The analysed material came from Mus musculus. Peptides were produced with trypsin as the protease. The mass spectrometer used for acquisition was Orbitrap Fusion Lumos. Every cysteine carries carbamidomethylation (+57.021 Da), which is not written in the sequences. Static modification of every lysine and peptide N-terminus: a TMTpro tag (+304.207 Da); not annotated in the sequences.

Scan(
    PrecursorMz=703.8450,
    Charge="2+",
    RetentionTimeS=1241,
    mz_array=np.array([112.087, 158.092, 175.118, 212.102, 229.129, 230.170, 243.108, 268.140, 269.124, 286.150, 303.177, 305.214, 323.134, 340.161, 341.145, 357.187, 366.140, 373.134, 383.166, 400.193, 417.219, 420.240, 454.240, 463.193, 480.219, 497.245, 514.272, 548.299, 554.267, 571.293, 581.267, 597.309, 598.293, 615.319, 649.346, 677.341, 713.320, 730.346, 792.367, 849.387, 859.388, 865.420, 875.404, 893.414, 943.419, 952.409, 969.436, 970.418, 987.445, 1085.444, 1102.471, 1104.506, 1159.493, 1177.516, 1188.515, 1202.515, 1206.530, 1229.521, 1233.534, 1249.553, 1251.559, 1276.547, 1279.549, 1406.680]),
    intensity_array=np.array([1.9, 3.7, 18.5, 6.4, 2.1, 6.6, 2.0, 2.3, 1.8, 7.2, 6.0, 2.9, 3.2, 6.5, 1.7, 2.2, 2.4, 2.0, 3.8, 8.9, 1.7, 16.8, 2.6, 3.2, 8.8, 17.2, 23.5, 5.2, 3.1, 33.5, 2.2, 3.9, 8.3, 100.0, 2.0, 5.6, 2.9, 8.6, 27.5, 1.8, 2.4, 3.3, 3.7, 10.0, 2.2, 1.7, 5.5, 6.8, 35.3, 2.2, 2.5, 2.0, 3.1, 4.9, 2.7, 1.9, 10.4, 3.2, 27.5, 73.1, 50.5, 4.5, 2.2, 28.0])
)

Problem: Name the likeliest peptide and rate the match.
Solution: DQEDTPNQR
Confidence: 99%
Close rivals: none

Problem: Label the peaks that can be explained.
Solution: 175.12 (y1+), 303.18 (y2+), 417.22 (y3+), 514.27 (y4+), 615.32 (y5+), 730.35 (y6+), 859.39 (y7+), 987.45 (y8+), 420.24 (b1+), 548.30 (b2+), 677.34 (b3+), 792.37 (b4+), 893.41 (b5+), 1104.51 (b7+), 158.09 (y1-NH3+), 286.15 (y2-NH3+), 400.19 (y3-NH3+), 497.25 (y4-NH3+), 597.31 (y5-H2O+), 598.29 (y5-NH3+), 713.32 (y6-NH3+), 969.44 (y8-H2O+), 970.42 (y8-NH3+), 875.40 (b5-H2O+), 649.35 (a3+), 865.42 (a5+), 1406.68 (precursor+), 212.10 (internal-PN), 243.11 (internal-NQ), 340.16 (internal-PNQ), 373.13 (internal-QED), 112.09 (R-NH3 immonium), 305.21 (whole tag)

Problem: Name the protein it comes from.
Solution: Terminal uridylyltransferase 7 (Tut7, Q5BLK4), residues 1367 to 1375.